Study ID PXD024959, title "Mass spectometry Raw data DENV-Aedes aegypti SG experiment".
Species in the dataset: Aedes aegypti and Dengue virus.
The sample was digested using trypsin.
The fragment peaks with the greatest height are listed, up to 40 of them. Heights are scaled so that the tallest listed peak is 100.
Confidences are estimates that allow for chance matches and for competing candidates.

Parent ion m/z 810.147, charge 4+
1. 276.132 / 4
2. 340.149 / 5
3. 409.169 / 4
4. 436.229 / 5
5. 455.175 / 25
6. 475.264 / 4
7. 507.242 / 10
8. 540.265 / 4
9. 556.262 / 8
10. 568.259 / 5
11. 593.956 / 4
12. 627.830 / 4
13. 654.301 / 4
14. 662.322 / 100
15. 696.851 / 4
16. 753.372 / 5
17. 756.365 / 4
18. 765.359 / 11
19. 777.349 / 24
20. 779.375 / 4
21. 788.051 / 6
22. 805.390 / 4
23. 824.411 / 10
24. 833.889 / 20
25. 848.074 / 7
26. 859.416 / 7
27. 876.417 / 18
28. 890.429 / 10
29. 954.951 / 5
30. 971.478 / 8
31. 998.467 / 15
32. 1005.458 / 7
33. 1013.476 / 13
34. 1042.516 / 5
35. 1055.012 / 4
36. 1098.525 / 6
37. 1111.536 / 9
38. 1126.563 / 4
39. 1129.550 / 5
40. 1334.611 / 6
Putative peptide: (-17.03)-QLDDLKGAFASLSELHC(+57.02)DKLHVDPENFR, probability 99%
Calculated monoisotopic mass: 3236.5561 Da; Bond coverage: 21 of 27; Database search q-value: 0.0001
Fragment matches: 276.132 is internal GAF, 340.149 is b3, 436.229 is y3, 455.175 is b4, 507.242 is y8++, 540.265 is a5, 556.262 is y13+++, 568.259 is b5, 593.956 is y14+++, 627.830 is y10++, 662.322 is y5, 753.372 is b7, 756.365 is y19+++, 765.359 is y12++, 777.349 is y6, 788.051 is b21+++, 805.390 is y20+++, 824.411 is b8, 833.889 is y13++, 848.074 is y22+++, 859.416 is b23+++, 876.417 is y7, 890.429 is y14++, 954.951 is y15++, 971.478 is b9, 998.467 is y16++, 1013.476 is y8, 1042.516 is b10, 1055.012 is y17++, 1098.525 is y18++, 1111.536 is b11-H2O, 1126.563 is y9, 1129.550 is b11